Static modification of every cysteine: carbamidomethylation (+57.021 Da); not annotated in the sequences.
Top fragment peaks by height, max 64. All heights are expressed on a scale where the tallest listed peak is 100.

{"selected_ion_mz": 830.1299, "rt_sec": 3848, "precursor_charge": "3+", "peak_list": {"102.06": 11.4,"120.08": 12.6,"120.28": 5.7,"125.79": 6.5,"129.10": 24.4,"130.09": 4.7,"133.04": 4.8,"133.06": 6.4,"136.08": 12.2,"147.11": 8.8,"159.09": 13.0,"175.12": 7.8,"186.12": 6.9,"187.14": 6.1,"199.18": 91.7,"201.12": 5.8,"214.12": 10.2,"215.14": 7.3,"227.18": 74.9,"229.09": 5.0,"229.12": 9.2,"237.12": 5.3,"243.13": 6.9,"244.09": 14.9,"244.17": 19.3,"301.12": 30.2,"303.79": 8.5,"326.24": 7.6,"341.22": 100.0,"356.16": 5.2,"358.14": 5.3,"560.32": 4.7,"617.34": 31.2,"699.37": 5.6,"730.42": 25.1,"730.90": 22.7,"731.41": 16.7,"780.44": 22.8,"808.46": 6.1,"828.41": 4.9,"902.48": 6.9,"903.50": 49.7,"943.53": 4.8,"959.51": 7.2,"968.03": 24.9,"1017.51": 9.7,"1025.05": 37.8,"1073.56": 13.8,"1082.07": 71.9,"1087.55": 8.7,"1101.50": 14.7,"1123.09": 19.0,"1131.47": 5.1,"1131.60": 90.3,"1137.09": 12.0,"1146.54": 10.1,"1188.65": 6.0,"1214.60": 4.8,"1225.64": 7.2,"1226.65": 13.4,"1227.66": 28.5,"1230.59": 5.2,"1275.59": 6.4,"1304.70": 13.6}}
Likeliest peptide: LIVNNQ(+0.98)FVVRPTYNVIGTINGR
Confidence: 95%
Runners-up: LIVNN(+0.98)QFVVRPTYNVIGTINGR (5%)
The site of the modification is ambiguous.
Modifications: deamidation on Q6 | Elemental formula: C112H182N32O32 | Share of listed intensity explained: 61% | Backbone bonds with an ion: 13 of 21 | Neutral mass: 2487.368 Da | Residues the ladder does not order: F7-V8, P11-Y13, N14-V15, T18-G21
Matched peaks for the first candidate:
175.12,y1+ +R
560.32,y5+
617.34,y6+ +G
730.42,y7+ +I
943.53,y9+ +NV
1304.70,y12+ +PTY
730.90,y13++ +R
780.44,y14++ +V
903.50,y16++ +FV
968.03,y17++ +Q(+0.98)
1025.05,y18++ +N
1082.07,y19++ +N
1131.60,y20++ +V
227.18,b2+ +LI
326.24,b3+ +V
959.51,y17-NH3++
1073.56,y19-NH3++
1123.09,y20-NH3++
199.18,a2+
186.12,internal VN-CO
187.14,internal TI-CO
214.12,internal VN
215.14,internal TI
229.09,internal NN
244.09,internal NQ(+0.98)
358.14,internal NNQ(+0.98)
120.08,immonium F
136.08,immonium Y

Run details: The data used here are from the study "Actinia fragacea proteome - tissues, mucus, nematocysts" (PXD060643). The analysed material came from Actinia fragacea. Conditions of this sample: extract: SDT buffer protein extract, trypsin digest. The protease here was trypsin. Run on Q Exactive HF, fragmented with HCD.